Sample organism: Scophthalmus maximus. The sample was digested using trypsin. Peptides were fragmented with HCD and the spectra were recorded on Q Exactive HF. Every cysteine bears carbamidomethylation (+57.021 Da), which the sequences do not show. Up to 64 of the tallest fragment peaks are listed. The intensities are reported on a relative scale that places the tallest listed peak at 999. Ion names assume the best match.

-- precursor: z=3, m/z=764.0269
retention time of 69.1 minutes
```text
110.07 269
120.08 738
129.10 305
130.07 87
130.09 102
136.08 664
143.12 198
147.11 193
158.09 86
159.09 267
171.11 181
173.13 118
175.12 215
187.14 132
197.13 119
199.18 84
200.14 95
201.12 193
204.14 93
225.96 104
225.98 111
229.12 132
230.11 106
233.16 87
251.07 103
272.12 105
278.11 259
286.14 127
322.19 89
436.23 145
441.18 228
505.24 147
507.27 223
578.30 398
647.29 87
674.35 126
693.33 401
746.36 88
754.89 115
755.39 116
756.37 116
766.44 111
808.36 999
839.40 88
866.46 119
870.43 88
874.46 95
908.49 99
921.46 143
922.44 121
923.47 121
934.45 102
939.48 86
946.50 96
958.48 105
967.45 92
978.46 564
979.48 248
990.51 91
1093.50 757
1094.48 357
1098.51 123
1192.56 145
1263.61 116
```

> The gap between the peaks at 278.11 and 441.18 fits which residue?
Delta = 163.07; match: tyrosine (Y) (residue mass 163.06).

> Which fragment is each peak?
y1 175.12 | y2 322.19 | y3 436.23 | y4 507.27 | y5 578.30 | y6 693.33 | y7 808.36 | y9 978.46 | y10 1093.50 | y11 1192.56 | b2 278.11 | b3 441.18 | b10 1098.51 | y1-NH3 158.09 | internal-AV-CO 143.12 | internal-AV 171.11 | internal-LS-CO 173.13 | internal-LS 201.12 | internal-LD 229.12 | internal-SAA 230.11 | internal-VN(deam)G 272.12 | internal-AVN(deam) 286.14 | imm. F 120.08 | imm. Y 136.08

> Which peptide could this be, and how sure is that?
YNYLSLDSAAVN(deam)GLDDAANFR
Conf.: very strong, 99%

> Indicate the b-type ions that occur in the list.
b2, b3 and b10.

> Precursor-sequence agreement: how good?
The error is +1.7 ppm, given a calculated m/z of 764.0256.

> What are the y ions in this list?
y1, y2, y3, y4, y5, y6, y7, y9, y10 and y11.

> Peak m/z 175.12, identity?
At m/z 175.12: y1, corresponding to the last residue (R), charge 1+.